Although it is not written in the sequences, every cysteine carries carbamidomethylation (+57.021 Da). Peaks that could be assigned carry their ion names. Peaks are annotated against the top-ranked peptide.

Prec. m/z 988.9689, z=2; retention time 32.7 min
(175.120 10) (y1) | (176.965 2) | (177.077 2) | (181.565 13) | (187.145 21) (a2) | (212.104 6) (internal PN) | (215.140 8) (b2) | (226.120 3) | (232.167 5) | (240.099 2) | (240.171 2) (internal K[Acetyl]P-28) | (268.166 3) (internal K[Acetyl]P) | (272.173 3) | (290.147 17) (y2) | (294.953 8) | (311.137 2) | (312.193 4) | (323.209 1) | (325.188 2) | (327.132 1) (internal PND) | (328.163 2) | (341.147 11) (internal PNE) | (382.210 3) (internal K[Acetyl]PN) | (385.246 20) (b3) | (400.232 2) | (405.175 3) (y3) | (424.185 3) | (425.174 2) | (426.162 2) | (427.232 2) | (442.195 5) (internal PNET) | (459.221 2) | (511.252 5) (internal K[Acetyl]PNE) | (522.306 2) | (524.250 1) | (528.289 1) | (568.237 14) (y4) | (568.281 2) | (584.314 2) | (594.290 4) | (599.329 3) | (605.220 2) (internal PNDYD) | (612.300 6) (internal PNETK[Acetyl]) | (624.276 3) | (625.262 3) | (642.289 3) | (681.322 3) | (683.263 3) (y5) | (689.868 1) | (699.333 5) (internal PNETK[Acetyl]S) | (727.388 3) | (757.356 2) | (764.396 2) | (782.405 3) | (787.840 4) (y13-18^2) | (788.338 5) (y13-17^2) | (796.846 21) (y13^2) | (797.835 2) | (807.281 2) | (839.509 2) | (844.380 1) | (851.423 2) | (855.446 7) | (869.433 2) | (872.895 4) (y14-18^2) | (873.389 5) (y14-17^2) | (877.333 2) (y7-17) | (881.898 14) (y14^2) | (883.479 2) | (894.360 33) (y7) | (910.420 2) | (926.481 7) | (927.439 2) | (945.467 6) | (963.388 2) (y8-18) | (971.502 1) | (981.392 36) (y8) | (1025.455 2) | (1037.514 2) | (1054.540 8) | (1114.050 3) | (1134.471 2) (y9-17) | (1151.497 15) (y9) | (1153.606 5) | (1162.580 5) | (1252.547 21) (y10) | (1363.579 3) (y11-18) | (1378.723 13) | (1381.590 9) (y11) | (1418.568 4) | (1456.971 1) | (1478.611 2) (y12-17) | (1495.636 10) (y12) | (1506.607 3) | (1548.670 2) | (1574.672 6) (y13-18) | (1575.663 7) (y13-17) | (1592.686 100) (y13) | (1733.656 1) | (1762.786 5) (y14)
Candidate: TIK[Acetyl]PNETK[Acetyl]SPNDYDDR
Conf.: probable
Modifications: acetylation on K3 and acetylation on K8
Chemical formula: C83H129N23O33
Bonds covered: 13 of 15
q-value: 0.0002
Protein match: Myosin-5 (MYO5, Q04439)
Residues: 605-620
Precursor neutral mass: 1975.923 Da
Order not fixed by the main ion series: T1-I2, P10-N11

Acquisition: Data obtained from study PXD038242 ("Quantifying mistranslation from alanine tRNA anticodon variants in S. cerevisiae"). Biological source: Saccharomyces cerevisiae. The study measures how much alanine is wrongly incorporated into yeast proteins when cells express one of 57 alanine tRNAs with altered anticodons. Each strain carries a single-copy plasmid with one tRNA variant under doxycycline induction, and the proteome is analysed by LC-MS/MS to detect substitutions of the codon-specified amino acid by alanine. Recorded for this sample: material: cells; medium: medium lacking leucine and uracil. Digestion was done with trypsin. Recorded with HCD fragmentation (instrument: Orbitrap Eclipse).